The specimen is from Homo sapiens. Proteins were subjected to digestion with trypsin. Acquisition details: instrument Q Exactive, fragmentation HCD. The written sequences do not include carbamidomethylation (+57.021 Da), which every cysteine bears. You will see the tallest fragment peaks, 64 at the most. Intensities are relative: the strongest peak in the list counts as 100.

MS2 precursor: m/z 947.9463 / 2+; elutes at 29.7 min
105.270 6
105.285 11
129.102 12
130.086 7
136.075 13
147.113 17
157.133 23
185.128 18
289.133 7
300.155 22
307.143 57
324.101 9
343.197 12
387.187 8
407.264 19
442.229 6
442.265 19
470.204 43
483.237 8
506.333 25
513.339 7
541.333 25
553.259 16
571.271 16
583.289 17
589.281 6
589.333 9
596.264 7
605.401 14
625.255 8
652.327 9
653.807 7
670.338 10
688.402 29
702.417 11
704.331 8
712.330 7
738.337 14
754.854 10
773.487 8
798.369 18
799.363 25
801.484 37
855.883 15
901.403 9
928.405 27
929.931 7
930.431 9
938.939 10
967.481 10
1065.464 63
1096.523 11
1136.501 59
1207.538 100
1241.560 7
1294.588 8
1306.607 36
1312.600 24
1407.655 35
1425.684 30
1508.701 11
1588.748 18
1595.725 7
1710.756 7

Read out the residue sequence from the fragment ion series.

Precursor: m/z 947.9463; charge: 2+; neutral mass: 1893.878 Da.

The y-ion series, read from the C-terminus, with a start of 19.018 (water plus a proton):
y1 147.113: +128.095 = K
y2 307.143: +160.030 = C(+57.02)
y3 470.204: +163.061 = Y
y4 583.289: +113.085 = L/I
y5 712.330: +129.041 = E
y6 799.363: +87.033 = S
y7 928.405: +129.042 = E
y8 1065.464: +137.059 = H
y9 1136.501: +71.037 = A
y10 1207.538: +71.037 = A
y11 1306.607: +99.069 = V
y12 1407.655: +101.048 = T
y13 1508.701: +101.046 = T
y14 1595.725: +87.024 = S
y15 1710.756: +115.031 = D
Gap between the last y ion and the whole peptide (MH+): 184.13 = maybe A + L/I; order not shown

b series, reading in from the N-terminus, initial value a proton (1.007):
b2 185.128: +184.121 = maybe A + L/I; order not shown
b3 300.155: +115.027 = D
b4 387.187: +87.032 = S
b6 589.281: +202.094 = maybe A + M, or T + T; order not shown
b? 967.481: +378.200 = an open gap
b? 1096.523: +129.042 = E
b? 1312.600: +216.077 = maybe D + T, or E + S; order not shown
b? 1425.684: +113.084 = L/I
b? 1588.748: +163.064 = Y
Beyond the last b ion, up to the whole peptide (MH+, less water): 288.13 = maybe C(+57.02) + K; order not shown

Partial sequence: {184.121}DSTTVAAHESELYCK. Any L could be I.

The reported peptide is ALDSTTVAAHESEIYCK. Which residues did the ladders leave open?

184.121: AL, 184.121 by calculation
Peptide mass: 1893.878 Da (calculated).

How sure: 0.99
Matched peaks: 1207.538: y10 | 1065.464: y8 | 1136.501: y9 | 307.143: y2 | 470.204: y3 | 1306.607: y11 | 1407.655: y12 | 1425.684: b14 | 928.405: y7 | 799.363: y6 | 1312.600: b13 | 157.133: a2 | 300.155: b3 | 185.128: b2 | 798.369: y14 2+ | 1588.748: b15 | 583.289: y4 | 147.113: y1 | 571.271: b6-H2O | 855.883: y15 2+ | 136.075: imm(Y) | 343.197: TVAA internal | 129.102: y1-H2O | 1508.701: y13 | 1096.523: b11 | 670.338: b7-H2O | 754.854: y13 2+ | 967.481: b10 | 938.939: p-H2O 2+ | 324.101: YC internal | 704.331: y12 2+ | 387.187: b4 | 1294.588: b13-H2O | 130.086: y1-NH3 | 1710.756: y15 | 712.330: y5 | 653.807: y11 2+ | 289.133: y2-H2O | 1595.725: y14 | 589.281: b6